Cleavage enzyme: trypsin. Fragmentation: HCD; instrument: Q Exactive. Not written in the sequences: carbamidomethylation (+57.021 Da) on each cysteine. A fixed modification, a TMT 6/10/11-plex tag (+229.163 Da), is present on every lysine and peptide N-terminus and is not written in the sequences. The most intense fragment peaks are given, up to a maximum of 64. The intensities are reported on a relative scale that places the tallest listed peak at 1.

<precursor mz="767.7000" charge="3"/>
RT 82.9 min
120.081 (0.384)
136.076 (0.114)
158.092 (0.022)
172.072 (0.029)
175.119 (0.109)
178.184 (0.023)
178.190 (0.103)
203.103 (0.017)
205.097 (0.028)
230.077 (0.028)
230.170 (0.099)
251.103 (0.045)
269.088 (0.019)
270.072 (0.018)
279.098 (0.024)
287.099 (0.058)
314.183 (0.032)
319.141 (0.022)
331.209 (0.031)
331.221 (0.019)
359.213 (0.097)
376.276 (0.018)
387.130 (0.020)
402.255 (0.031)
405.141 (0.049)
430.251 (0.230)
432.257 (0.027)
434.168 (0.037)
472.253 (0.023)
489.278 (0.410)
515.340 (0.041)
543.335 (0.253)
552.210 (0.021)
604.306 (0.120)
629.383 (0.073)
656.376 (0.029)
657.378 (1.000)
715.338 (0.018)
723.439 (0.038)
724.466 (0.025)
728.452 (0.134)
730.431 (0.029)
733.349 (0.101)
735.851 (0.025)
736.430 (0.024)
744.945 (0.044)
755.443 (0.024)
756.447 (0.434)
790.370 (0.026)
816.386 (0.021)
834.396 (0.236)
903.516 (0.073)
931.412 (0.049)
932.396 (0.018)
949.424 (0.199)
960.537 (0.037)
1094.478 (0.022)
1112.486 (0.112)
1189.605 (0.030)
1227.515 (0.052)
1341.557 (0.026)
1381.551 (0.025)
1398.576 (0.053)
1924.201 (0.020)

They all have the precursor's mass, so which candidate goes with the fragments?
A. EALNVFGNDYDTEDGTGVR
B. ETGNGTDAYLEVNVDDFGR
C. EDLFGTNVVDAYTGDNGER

Chosen: A (EALNVFGNDYDTEDGTGVR). For the b and y ions, the match counts are 20 for A, 2 for B and 2 for C.

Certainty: almost certain
Annotated peaks: 175.119 -> y(1), 331.209 -> y(3), 432.257 -> y(4), 489.278 -> y(5), 604.306 -> y(6), 733.349 -> y(7), 834.396 -> y(8), 949.424 -> y(9), 1112.486 -> y(10), 1227.515 -> y(11), 1341.557 -> y(12), 1398.576 -> y(13), 359.213 -> b(1), 430.251 -> b(2), 543.335 -> b(3), 657.378 -> b(4), 756.447 -> b(5), 903.516 -> b(6), 960.537 -> b(7), 1189.605 -> b(9), 158.092 -> y(1)-NH3, 314.183 -> y(3)-NH3, 472.253 -> y(5)-NH3, 715.338 -> y(7)-H2O, 816.386 -> y(8)-H2O, 931.412 -> y(9)-H2O, 932.396 -> y(9)-NH3, 1094.478 -> y(10)-H2O, 1381.551 -> y(13)-NH3, 331.221 -> a(1), 402.255 -> a(2), 515.340 -> a(3), 629.383 -> a(4), 728.452 -> a(5), 172.072 -> int. GN, 205.097 -> int. FG, 230.077 -> int. ND, 251.103 -> int. DY-CO, 279.098 -> int. DY, 287.099 -> int. GND, 319.141 -> int. FGN, 434.168 -> int. FGND, 120.081 -> imm. F, 136.076 -> imm. Y, 230.170 -> whole tag